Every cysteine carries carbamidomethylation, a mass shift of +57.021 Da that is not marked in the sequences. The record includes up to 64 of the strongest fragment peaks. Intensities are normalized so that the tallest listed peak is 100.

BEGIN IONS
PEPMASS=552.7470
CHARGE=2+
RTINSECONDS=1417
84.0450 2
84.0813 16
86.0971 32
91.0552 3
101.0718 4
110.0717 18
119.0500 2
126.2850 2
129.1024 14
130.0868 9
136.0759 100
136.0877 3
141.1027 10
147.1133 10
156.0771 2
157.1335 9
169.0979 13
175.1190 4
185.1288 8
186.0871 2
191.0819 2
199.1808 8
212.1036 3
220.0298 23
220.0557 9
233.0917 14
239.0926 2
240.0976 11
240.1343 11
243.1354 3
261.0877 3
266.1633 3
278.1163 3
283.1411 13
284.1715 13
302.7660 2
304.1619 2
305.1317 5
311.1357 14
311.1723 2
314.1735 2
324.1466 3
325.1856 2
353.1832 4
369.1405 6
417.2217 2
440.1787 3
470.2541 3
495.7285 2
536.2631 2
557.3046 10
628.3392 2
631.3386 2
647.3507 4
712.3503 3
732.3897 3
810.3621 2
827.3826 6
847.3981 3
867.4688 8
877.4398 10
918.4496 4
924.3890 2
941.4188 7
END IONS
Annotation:
147.1133  y1 +K
284.1715  y2 +H
470.2541  y3 +W
712.3503  y5 +NQ
827.3826  y6 +D
941.4188  y7 +N
278.1163  b2 +YN
129.1024  y1-H2O
130.0868  y1-NH3
266.1633  y2-H2O
810.3621  y6-NH3
924.3890  y7-NH3
261.0877  b2-NH3
84.0450  immonium Q-NH3
84.0813  immonium K-NH3
101.0718  immonium Q
110.0717  immonium H
136.0759  immonium Y
Peptide: YNDNQWHK [0.99]
Modified residues: none | Matched intensity: 43% | Neutral mass: 1103.479 Da | Residues whose order the peaks leave open: N4-Q5

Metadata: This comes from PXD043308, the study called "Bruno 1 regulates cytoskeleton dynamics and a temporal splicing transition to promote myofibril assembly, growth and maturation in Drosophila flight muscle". The sample was prepared from Drosophila melanogaster. Dissected flight muscle (30 flies per sample) processed with iST kit (trypsin); peptides separated on 25 cm C18 nanoLC column, 100 min gradient; Q Exactive HF, data-dependent top-10 acquisition, label-free. Sample details: material: flight muscle. Proteins were digested with trypsin. Run on Q Exactive HF, fragmented with HCD.